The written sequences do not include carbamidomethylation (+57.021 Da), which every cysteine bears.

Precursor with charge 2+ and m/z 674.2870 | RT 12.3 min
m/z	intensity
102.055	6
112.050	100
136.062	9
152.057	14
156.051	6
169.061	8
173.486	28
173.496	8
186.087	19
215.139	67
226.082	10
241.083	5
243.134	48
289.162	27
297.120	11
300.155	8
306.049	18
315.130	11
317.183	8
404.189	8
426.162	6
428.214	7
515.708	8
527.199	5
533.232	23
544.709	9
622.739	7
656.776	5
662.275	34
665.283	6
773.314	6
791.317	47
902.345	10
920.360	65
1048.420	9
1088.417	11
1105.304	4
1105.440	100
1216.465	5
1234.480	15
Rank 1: LEGQEEEEDNR (confident)
Modifications: none | Molecular formula: C52H82N16O26 | Monoisotopic mass: 1346.5586 Da | Intensity explained: 70% | Backbone bonds with an ion: 9 of 10 | Taxon: Homo sapiens | Observed mass: 1346.559 Da | Order not fixed by the main ion series: N10-R11
Fragment matches: y9 at 1105.440; a2 at 215.139; y7 at 920.360; b2 at 243.134; y6 at 791.317; y5 at 662.275; y2 at 289.162; y4 at 533.232; internal GQ at 186.087; y10 at 1234.480; y9-17 at 1088.417; internal EGQ-18 at 297.120; internal EGQ at 315.130; y7-18 at 902.345; y9-17^2 at 544.709; y8 at 1048.420; y3 at 404.189; b3 at 300.155; y8-18^2 at 515.708; b4 at 428.214; E immonium at 102.055; p-18^2 at 665.283; y6-18 at 773.314; y10-18 at 1216.465

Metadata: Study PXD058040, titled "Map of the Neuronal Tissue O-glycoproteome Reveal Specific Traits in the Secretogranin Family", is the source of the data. Origin (species): Homo sapiens. Sample conditions: strain: SH-SY5Y; material: conditioned culture medium (secretome); genotype: wild type; medium: serum-free RPMI. Digestion of the proteins employed trypsin. Fragmentation: HCD; instrument: Orbitrap Fusion.